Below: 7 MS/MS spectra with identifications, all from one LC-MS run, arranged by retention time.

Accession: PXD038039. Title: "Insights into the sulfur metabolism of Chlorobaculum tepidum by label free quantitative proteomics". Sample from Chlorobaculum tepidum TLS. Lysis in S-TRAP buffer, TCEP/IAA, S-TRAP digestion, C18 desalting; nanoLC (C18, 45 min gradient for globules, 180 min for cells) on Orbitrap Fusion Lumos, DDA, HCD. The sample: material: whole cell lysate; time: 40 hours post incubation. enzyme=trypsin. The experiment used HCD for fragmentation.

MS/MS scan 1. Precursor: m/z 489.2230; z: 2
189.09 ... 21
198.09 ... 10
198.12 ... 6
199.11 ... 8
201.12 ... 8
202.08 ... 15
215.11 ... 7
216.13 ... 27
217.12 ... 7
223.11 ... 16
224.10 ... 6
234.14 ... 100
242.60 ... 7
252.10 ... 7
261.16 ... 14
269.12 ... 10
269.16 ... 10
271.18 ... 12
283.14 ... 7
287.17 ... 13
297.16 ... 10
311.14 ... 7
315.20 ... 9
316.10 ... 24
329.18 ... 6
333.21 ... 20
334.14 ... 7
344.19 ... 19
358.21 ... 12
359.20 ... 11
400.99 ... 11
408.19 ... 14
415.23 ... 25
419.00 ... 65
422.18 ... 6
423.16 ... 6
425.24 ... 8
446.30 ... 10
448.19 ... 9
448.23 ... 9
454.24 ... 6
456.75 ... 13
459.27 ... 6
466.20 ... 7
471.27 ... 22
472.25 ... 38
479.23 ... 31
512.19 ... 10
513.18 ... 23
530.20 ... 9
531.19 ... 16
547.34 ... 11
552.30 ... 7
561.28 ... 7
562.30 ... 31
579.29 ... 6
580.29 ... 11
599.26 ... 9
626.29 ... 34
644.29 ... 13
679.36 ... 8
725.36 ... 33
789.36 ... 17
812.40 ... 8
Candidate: TSYFAM[Oxidation]GGK (confidence 0.90)
Formula: C43H64N10O14S | Theoretical neutral mass: 976.4324 Da | Error: -1.0 ppm
Annotation:
189.09 ... 21 [b2+]
198.09 ... 10 [unknown]
198.12 ... 6 [unknown]
199.11 ... 8 [unknown]
201.12 ... 8 [unknown]
202.08 ... 15 [unknown]
215.11 ... 7 [unknown]
216.13 ... 27 [unknown]
217.12 ... 7 [unknown]
223.11 ... 16 [unknown]
224.10 ... 6 [unknown]
234.14 ... 100 [unknown]
242.60 ... 7 [unknown]
252.10 ... 7 [unknown]
261.16 ... 14 [y3+]
269.12 ... 10 [unknown]
269.16 ... 10 [unknown]
271.18 ... 12 [unknown]
283.14 ... 7 [unknown]
287.17 ... 13 [unknown]
297.16 ... 10 [unknown]
311.14 ... 7 [unknown]
315.20 ... 9 [unknown]
316.10 ... 24 [unknown]
329.18 ... 6 [unknown]
333.21 ... 20 [unknown]
334.14 ... 7 [b3-H2O+]
344.19 ... 19 [y4-CH4SO+]
358.21 ... 12 [unknown]
359.20 ... 11 [unknown]
400.99 ... 11 [unknown]
408.19 ... 14 [y4+]
415.23 ... 25 [y5-CH4SO+]
419.00 ... 65 [unknown]
422.18 ... 6 [unknown]
423.16 ... 6 [unknown]
425.24 ... 8 [unknown]
446.30 ... 10 [unknown]
448.19 ... 9 [unknown]
448.23 ... 9 [unknown]
454.24 ... 6 [unknown]
456.75 ... 13 [unknown]
459.27 ... 6 [unknown]
466.20 ... 7 [unknown]
471.27 ... 22 [unknown]
472.25 ... 38 [unknown]
479.23 ... 31 [y5+]
512.19 ... 10 [unknown]
513.18 ... 23 [unknown]
530.20 ... 9 [unknown]
531.19 ... 16 [unknown]
547.34 ... 11 [unknown]
552.30 ... 7 [unknown]
561.28 ... 7 [unknown]
562.30 ... 31 [y6-CH4SO+]
579.29 ... 6 [unknown]
580.29 ... 11 [unknown]
599.26 ... 9 [unknown]
626.29 ... 34 [y6+]
644.29 ... 13 [unknown]
679.36 ... 8 [unknown]
725.36 ... 33 [y7-CH4SO+]
789.36 ... 17 [y7+]
812.40 ... 8 [y8-CH4SO+]

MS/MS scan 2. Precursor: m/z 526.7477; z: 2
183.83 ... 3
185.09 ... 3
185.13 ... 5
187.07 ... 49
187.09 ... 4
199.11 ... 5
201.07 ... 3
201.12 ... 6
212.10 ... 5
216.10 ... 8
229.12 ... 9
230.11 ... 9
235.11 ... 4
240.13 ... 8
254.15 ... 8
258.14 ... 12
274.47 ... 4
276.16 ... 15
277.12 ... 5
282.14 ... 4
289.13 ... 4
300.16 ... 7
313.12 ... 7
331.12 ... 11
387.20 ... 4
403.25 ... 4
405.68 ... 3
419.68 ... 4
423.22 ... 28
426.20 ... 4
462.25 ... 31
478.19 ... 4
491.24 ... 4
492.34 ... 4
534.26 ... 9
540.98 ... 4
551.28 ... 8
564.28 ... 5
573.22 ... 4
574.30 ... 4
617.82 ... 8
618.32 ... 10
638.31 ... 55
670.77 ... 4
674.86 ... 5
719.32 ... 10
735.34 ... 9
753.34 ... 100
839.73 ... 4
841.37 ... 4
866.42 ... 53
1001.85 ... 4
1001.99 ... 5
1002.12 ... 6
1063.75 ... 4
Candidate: DALDSQFEK (confidence 0.99)
Formula: C45H69N11O18 | Theoretical neutral mass: 1051.4822 Da | Error: -1.3 ppm
Annotation:
183.83 ... 3 [unknown]
185.09 ... 3 [unknown]
185.13 ... 5 [AL internal]
187.07 ... 49 [b2+]
187.09 ... 4 [unknown]
199.11 ... 5 [unknown]
201.07 ... 3 [unknown]
201.12 ... 6 [LD-CO internal]
212.10 ... 5 [unknown]
216.10 ... 8 [SQ internal]
229.12 ... 9 [LD internal]
230.11 ... 9 [unknown]
235.11 ... 4 [unknown]
240.13 ... 8 [unknown]
254.15 ... 8 [unknown]
258.14 ... 12 [y2-H2O+]
274.47 ... 4 [unknown]
276.16 ... 15 [y2+]
277.12 ... 5 [FE internal]
282.14 ... 4 [b3-H2O+]
289.13 ... 4 [unknown]
300.16 ... 7 [b3+]
313.12 ... 7 [DSQ-H2O internal]
331.12 ... 11 [DSQ internal]
387.20 ... 4 [unknown]
403.25 ... 4 [unknown]
405.68 ... 3 [unknown]
419.68 ... 4 [unknown]
423.22 ... 28 [y3+]
426.20 ... 4 [unknown]
462.25 ... 31 [unknown]
478.19 ... 4 [DSQF internal]
491.24 ... 4 [unknown]
492.34 ... 4 [unknown]
534.26 ... 9 [y4-NH3+]
540.98 ... 4 [unknown]
551.28 ... 8 [y4+]
564.28 ... 5 [unknown]
573.22 ... 4 [unknown]
574.30 ... 4 [unknown]
617.82 ... 8 [unknown]
618.32 ... 10 [unknown]
638.31 ... 55 [y5+]
670.77 ... 4 [unknown]
674.86 ... 5 [unknown]
719.32 ... 10 [unknown]
735.34 ... 9 [y6-H2O+]
753.34 ... 100 [y6+]
839.73 ... 4 [unknown]
841.37 ... 4 [unknown]
866.42 ... 53 [y7+]
1001.85 ... 4 [unknown]
1001.99 ... 5 [unknown]
1002.12 ... 6 [unknown]
1063.75 ... 4 [unknown]

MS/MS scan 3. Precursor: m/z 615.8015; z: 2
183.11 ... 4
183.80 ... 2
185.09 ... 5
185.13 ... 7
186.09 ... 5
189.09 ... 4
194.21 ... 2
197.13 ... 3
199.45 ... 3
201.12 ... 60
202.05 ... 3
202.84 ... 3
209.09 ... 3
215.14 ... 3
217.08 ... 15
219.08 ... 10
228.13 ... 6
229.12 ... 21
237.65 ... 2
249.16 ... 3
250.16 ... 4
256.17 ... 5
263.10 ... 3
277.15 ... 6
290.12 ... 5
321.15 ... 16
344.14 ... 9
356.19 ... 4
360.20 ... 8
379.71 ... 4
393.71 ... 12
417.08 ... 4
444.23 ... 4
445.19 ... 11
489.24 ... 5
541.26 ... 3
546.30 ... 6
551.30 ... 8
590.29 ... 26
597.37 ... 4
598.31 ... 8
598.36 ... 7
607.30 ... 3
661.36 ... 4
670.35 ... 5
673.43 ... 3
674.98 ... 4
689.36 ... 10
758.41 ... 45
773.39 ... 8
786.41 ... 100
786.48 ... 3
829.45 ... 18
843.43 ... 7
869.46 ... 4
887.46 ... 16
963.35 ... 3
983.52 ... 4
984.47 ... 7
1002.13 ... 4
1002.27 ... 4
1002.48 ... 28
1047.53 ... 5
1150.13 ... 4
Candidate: DLDTPVTENAR (confidence 0.99)
Formula: C50H83N15O21 | Theoretical neutral mass: 1229.5888 Da | Error: -0.3 ppm
Annotation:
183.11 ... 4 [unknown]
183.80 ... 2 [unknown]
185.09 ... 5 [unknown]
185.13 ... 7 [unknown]
186.09 ... 5 [NA internal]
189.09 ... 4 [DT-CO internal]
194.21 ... 2 [unknown]
197.13 ... 3 [PV internal]
199.45 ... 3 [unknown]
201.12 ... 60 [a2+]
202.05 ... 3 [unknown]
202.84 ... 3 [unknown]
209.09 ... 3 [unknown]
215.14 ... 3 [unknown]
217.08 ... 15 [DT internal]
219.08 ... 10 [unknown]
228.13 ... 6 [unknown]
229.12 ... 21 [b2+]
237.65 ... 2 [unknown]
249.16 ... 3 [unknown]
250.16 ... 4 [unknown]
256.17 ... 5 [unknown]
263.10 ... 3 [unknown]
277.15 ... 6 [unknown]
290.12 ... 5 [unknown]
321.15 ... 16 [unknown]
344.14 ... 9 [b3+]
356.19 ... 4 [unknown]
360.20 ... 8 [y3+]
379.71 ... 4 [unknown]
393.71 ... 12 [y7++]
417.08 ... 4 [unknown]
444.23 ... 4 [y8++]
445.19 ... 11 [b4+]
489.24 ... 5 [y4+]
541.26 ... 3 [PVTEN internal]
546.30 ... 6 [unknown]
551.30 ... 8 [unknown]
590.29 ... 26 [y5+]
597.37 ... 4 [unknown]
598.31 ... 8 [unknown]
598.36 ... 7 [unknown]
607.30 ... 3 [unknown]
661.36 ... 4 [unknown]
670.35 ... 5 [unknown]
673.43 ... 3 [unknown]
674.98 ... 4 [unknown]
689.36 ... 10 [y6+]
758.41 ... 45 [unknown]
773.39 ... 8 [unknown]
786.41 ... 100 [y7+]
786.48 ... 3 [unknown]
829.45 ... 18 [unknown]
843.43 ... 7 [unknown]
869.46 ... 4 [unknown]
887.46 ... 16 [y8+]
963.35 ... 3 [unknown]
983.52 ... 4 [unknown]
984.47 ... 7 [y9-H2O+]
1002.13 ... 4 [unknown]
1002.27 ... 4 [unknown]
1002.48 ... 28 [y9+]
1047.53 ... 5 [unknown]
1150.13 ... 4 [unknown]
Another precursor seems to contribute: IAAM[Oxidation]APGSSAAIR [z=2] - b2+ 185.13, b3+ 256.17, y7+ 661.36, y8+ 758.41, y9+ 829.45, y11+ 1047.53

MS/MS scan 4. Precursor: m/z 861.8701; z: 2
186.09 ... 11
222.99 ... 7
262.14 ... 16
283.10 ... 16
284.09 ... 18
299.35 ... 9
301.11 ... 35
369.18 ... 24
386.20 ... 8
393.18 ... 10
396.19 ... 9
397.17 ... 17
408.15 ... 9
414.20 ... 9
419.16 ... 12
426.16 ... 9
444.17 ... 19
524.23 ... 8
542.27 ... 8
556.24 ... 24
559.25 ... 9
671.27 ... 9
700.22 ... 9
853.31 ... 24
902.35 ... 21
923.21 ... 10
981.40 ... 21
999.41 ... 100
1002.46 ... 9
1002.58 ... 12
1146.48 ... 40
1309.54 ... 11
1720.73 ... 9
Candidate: QGDLYFPGSSDYMDK (confidence 0.99)
Formula: C76H107N17O27S | Theoretical neutral mass: 1721.7243 Da | Error: +0.8 ppm
Annotation:
186.09 ... 11 [b2+]
222.99 ... 7 [unknown]
262.14 ... 16 [y2+]
283.10 ... 16 [b3-H2O+]
284.09 ... 18 [b3-NH3+]
299.35 ... 9 [unknown]
301.11 ... 35 [b3+]
369.18 ... 24 [unknown]
386.20 ... 8 [a4+]
393.18 ... 10 [y3+]
396.19 ... 9 [b4-H2O+]
397.17 ... 17 [b4-NH3+]
408.15 ... 9 [unknown]
414.20 ... 9 [b4+]
419.16 ... 12 [unknown]
426.16 ... 9 [unknown]
444.17 ... 19 [PGSSD internal]
524.23 ... 8 [unknown]
542.27 ... 8 [unknown]
556.24 ... 24 [y4+]
559.25 ... 9 [b5-H2O+]
671.27 ... 9 [y5+]
700.22 ... 9 [unknown]
853.31 ... 24 [unknown]
902.35 ... 21 [y8+]
923.21 ... 10 [unknown]
981.40 ... 21 [y9-H2O+]
999.41 ... 100 [y9+]
1002.46 ... 9 [unknown]
1002.58 ... 12 [unknown]
1146.48 ... 40 [y10+]
1309.54 ... 11 [y11+]
1720.73 ... 9 [unknown]

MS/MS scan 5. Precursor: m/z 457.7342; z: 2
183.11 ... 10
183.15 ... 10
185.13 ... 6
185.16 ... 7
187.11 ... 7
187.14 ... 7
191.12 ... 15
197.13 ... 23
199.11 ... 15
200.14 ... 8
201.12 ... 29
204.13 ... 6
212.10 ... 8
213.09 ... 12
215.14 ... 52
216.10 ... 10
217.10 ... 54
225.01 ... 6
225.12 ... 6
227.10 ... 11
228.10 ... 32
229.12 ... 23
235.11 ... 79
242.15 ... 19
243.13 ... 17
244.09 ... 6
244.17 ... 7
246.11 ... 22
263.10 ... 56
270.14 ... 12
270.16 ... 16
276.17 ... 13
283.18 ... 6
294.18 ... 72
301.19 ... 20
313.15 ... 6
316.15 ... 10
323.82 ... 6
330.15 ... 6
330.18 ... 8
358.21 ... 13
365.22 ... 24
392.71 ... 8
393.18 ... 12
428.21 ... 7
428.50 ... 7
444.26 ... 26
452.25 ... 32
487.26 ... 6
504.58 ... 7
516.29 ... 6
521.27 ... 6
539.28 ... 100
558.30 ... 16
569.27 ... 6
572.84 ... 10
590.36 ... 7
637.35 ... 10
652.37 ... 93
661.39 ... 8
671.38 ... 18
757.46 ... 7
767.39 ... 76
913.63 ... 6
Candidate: FDISSAFK (confidence 0.99)
Formula: C43H63N9O13 | Theoretical neutral mass: 913.4545 Da | Error: -0.7 ppm
Annotation:
183.11 ... 10 [IS-H2O internal]
183.15 ... 10 [unknown]
185.13 ... 6 [unknown]
185.16 ... 7 [unknown]
187.11 ... 7 [unknown]
187.14 ... 7 [unknown]
191.12 ... 15 [unknown]
197.13 ... 23 [unknown]
199.11 ... 15 [unknown]
200.14 ... 8 [unknown]
201.12 ... 29 [IS internal]
204.13 ... 6 [unknown]
212.10 ... 8 [unknown]
213.09 ... 12 [unknown]
215.14 ... 52 [unknown]
216.10 ... 10 [unknown]
217.10 ... 54 [unknown]
225.01 ... 6 [unknown]
225.12 ... 6 [unknown]
227.10 ... 11 [unknown]
228.10 ... 32 [SSA-H2O internal]
229.12 ... 23 [DI internal]
235.11 ... 79 [a2+]
242.15 ... 19 [unknown]
243.13 ... 17 [unknown]
244.09 ... 6 [unknown]
244.17 ... 7 [unknown]
246.11 ... 22 [SSA internal]
263.10 ... 56 [b2+]
270.14 ... 12 [y5++]
270.16 ... 16 [unknown]
276.17 ... 13 [y2-H2O+]
283.18 ... 6 [unknown]
294.18 ... 72 [y2+]
301.19 ... 20 [unknown]
313.15 ... 6 [unknown]
316.15 ... 10 [DIS internal]
323.82 ... 6 [unknown]
330.15 ... 6 [unknown]
330.18 ... 8 [unknown]
358.21 ... 13 [unknown]
365.22 ... 24 [y3+]
392.71 ... 8 [unknown]
393.18 ... 12 [SSAF internal]
428.21 ... 7 [unknown]
428.50 ... 7 [unknown]
444.26 ... 26 [unknown]
452.25 ... 32 [y4+]
487.26 ... 6 [unknown]
504.58 ... 7 [unknown]
516.29 ... 6 [unknown]
521.27 ... 6 [y5-H2O+]
539.28 ... 100 [y5+]
558.30 ... 16 [unknown]
569.27 ... 6 [unknown]
572.84 ... 10 [unknown]
590.36 ... 7 [unknown]
637.35 ... 10 [unknown]
652.37 ... 93 [y6+]
661.39 ... 8 [unknown]
671.38 ... 18 [unknown]
757.46 ... 7 [unknown]
767.39 ... 76 [y7+]
913.63 ... 6 [unknown]

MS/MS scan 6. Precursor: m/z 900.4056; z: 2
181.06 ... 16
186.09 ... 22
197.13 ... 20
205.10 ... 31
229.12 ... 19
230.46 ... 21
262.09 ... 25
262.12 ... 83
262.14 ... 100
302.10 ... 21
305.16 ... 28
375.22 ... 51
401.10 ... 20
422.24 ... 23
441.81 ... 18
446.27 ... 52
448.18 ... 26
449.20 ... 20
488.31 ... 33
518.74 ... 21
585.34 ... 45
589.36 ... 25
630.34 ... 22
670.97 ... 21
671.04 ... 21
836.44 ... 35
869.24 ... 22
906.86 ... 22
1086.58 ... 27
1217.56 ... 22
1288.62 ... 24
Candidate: FGGADSDDADM[Oxidation]LTLIDK (confidence 0.90)
Formula: C75H118N18O31S | Theoretical neutral mass: 1798.7931 Da | Error: +2.0 ppm
Annotation:
181.06 ... 16 [unknown]
186.09 ... 22 [GGA internal]
197.13 ... 20 [unknown]
205.10 ... 31 [b2+]
229.12 ... 19 [unknown]
230.46 ... 21 [unknown]
262.09 ... 25 [unknown]
262.12 ... 83 [b3+]
262.14 ... 100 [y2+]
302.10 ... 21 [DDA internal]
305.16 ... 28 [unknown]
375.22 ... 51 [y3+]
401.10 ... 20 [unknown]
422.24 ... 23 [unknown]
441.81 ... 18 [unknown]
446.27 ... 52 [unknown]
448.18 ... 26 [b5+]
449.20 ... 20 [unknown]
488.31 ... 33 [y4+]
518.74 ... 21 [unknown]
585.34 ... 45 [unknown]
589.36 ... 25 [y5+]
630.34 ... 22 [unknown]
670.97 ... 21 [unknown]
671.04 ... 21 [unknown]
836.44 ... 35 [unknown]
869.24 ... 22 [unknown]
906.86 ... 22 [unknown]
1086.58 ... 27 [y10-CH4SO+]
1217.56 ... 22 [unknown]
1288.62 ... 24 [y12-CH4SO+]

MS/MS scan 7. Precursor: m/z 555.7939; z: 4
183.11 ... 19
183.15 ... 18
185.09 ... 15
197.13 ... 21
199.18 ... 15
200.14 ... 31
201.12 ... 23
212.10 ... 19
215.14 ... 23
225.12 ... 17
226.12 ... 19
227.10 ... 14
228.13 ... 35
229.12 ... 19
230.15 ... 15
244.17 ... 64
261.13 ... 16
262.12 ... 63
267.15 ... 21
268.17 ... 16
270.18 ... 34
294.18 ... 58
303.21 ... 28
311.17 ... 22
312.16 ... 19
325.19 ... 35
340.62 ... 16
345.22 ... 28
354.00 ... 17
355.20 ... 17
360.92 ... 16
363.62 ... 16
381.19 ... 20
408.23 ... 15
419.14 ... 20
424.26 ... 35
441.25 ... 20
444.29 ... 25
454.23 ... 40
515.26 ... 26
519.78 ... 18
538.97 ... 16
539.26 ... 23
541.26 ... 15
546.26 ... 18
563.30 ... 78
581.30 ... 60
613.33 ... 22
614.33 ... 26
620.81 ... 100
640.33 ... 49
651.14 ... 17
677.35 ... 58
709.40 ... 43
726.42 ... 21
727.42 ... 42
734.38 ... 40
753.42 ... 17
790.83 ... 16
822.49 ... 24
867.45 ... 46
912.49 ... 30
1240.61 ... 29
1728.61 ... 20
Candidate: VPNIESLNLDSTDIKYDRK (confidence 0.98)
Formula: C96H158N26O34 | Theoretical neutral mass: 2219.1434 Da | Error: +1.4 ppm
Annotation:
183.11 ... 19 [unknown]
183.15 ... 18 [unknown]
185.09 ... 15 [unknown]
197.13 ... 21 [b2+]
199.18 ... 15 [unknown]
200.14 ... 31 [unknown]
201.12 ... 23 [unknown]
212.10 ... 19 [unknown]
215.14 ... 23 [unknown]
225.12 ... 17 [unknown]
226.12 ... 19 [unknown]
227.10 ... 14 [unknown]
228.13 ... 35 [unknown]
229.12 ... 19 [unknown]
230.15 ... 15 [unknown]
244.17 ... 64 [unknown]
261.13 ... 16 [unknown]
262.12 ... 63 [unknown]
267.15 ... 21 [unknown]
268.17 ... 16 [unknown]
270.18 ... 34 [unknown]
294.18 ... 58 [unknown]
303.21 ... 28 [y2+]
311.17 ... 22 [b3+]
312.16 ... 19 [unknown]
325.19 ... 35 [PNI internal]
340.62 ... 16 [unknown]
345.22 ... 28 [unknown]
354.00 ... 17 [unknown]
355.20 ... 17 [y5++]
360.92 ... 16 [unknown]
363.62 ... 16 [unknown]
381.19 ... 20 [unknown]
408.23 ... 15 [unknown]
419.14 ... 20 [DSTD internal]
424.26 ... 35 [b4+]
441.25 ... 20 [unknown]
444.29 ... 25 [unknown]
454.23 ... 40 [PNIE internal]
515.26 ... 26 [unknown]
519.78 ... 18 [y8++]
538.97 ... 16 [unknown]
539.26 ... 23 [unknown]
541.26 ... 15 [PNIES internal]
546.26 ... 18 [unknown]
563.30 ... 78 [y9++]
581.30 ... 60 [y4+]
613.33 ... 22 [unknown]
614.33 ... 26 [unknown]
620.81 ... 100 [y10++]
640.33 ... 49 [b6+]
651.14 ... 17 [unknown]
677.35 ... 58 [y11++]
709.40 ... 43 [y5+]
726.42 ... 21 [unknown]
727.42 ... 42 [unknown]
734.38 ... 40 [y12++]
753.42 ... 17 [b7+]
790.83 ... 16 [unknown]
822.49 ... 24 [y6+]
867.45 ... 46 [b8+]
912.49 ... 30 [unknown]
1240.61 ... 29 [y10+]
1728.61 ... 20 [unknown]